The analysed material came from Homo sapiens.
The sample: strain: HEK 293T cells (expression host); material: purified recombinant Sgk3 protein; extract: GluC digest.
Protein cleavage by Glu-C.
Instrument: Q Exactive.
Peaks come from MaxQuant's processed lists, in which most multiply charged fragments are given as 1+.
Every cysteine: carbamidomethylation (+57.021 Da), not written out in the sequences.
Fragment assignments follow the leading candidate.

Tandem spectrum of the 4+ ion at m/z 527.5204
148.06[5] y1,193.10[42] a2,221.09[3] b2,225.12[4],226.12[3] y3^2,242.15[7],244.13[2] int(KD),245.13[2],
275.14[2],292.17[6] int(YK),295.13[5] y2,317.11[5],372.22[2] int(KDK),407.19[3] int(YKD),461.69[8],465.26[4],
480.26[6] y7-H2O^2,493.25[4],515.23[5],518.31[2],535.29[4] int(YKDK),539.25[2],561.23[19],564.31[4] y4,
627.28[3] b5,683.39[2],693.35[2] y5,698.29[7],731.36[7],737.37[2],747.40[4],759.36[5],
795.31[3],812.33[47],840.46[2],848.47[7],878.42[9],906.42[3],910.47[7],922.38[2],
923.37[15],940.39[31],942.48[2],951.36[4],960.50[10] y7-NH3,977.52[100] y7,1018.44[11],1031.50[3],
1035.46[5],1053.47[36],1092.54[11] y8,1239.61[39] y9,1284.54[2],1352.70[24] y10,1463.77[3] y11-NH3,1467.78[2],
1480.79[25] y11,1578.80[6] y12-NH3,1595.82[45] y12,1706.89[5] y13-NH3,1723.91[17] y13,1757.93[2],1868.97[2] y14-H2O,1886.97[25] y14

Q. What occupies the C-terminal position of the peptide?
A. Glutamate, i.e. E.

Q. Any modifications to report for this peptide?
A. No reportable modification.

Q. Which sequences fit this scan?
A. GYYKDKLFDQRELRFE (confident, 99%)

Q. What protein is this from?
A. Peptidyl-prolyl cis-trans isomerase FKBP4 (FKBP4, Q02790), residues 176 to 191.